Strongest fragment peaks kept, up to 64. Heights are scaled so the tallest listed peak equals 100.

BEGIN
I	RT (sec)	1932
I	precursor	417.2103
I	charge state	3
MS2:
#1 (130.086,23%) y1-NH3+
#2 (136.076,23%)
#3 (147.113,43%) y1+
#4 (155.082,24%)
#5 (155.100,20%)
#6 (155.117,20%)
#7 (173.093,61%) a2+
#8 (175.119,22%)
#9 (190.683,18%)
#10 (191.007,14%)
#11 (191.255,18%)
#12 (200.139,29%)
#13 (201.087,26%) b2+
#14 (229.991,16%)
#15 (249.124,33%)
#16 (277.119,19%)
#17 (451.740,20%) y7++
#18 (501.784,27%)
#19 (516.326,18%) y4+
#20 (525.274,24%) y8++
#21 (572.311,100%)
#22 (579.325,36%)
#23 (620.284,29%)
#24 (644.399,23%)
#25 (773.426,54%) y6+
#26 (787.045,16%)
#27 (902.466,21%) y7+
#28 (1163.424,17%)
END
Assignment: AEFEEQNVRK
Chance of being right: 99%
Modified residues: none
Mass error: -0.6 ppm
Cleavages seen: 5 of 9
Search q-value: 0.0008
Order taken from the database: A1-E2, E5-Q6, N7-R9

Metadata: Material from Mus musculus was analysed. Proteins were digested with trypsin. The measurements used Orbitrap Exploris 480 as the mass spectrometer and HCD for fragmentation.